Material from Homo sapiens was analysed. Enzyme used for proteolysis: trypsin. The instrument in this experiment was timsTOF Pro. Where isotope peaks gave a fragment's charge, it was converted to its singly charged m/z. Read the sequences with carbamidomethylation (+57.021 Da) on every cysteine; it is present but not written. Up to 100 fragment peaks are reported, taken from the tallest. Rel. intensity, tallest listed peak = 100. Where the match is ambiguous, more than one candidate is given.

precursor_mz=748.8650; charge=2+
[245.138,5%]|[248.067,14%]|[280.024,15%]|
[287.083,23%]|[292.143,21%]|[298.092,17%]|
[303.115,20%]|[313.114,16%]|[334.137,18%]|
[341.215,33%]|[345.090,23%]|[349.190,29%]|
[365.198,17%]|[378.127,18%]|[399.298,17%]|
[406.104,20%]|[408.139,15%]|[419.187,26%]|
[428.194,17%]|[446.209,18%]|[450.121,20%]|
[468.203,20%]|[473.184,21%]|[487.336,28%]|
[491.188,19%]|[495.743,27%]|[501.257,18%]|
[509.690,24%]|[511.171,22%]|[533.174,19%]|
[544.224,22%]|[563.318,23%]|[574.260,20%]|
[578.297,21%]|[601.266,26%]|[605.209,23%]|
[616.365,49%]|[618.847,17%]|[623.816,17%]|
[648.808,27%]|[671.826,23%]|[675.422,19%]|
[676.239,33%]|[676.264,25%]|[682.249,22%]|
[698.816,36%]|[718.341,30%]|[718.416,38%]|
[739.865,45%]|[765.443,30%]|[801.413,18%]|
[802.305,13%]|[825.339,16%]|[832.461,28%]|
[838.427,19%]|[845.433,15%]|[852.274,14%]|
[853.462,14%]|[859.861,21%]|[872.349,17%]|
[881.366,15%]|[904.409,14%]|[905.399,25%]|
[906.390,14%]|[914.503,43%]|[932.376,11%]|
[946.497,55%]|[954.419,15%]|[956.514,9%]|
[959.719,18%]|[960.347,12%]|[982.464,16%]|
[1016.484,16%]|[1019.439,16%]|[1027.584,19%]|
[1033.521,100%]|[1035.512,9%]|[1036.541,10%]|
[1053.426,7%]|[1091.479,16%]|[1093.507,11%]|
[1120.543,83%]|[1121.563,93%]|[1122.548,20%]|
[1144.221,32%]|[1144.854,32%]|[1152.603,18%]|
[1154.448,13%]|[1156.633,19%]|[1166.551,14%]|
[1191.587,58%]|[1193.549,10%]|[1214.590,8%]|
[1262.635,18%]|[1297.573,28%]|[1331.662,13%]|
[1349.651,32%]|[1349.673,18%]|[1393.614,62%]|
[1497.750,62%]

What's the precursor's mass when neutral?
1495.715 Da, obtained as 2 × (m/z − 1.00728).

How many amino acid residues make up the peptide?
A total of 14 residues.

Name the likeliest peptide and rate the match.
FSAASSDNTENLIK
Certainty: 99%

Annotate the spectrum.
616.365 = y5; 946.497 = y8; 1033.521 = y9; 1120.543 = y10; 1191.587 = y11; 1262.635 = y12; 1349.651 = y13; 881.366 = b9; 1016.484 = y9-NH3; 1331.662 = y13-H2O; 446.209 = b5-H2O; 739.865 = precursor-H2O²⁺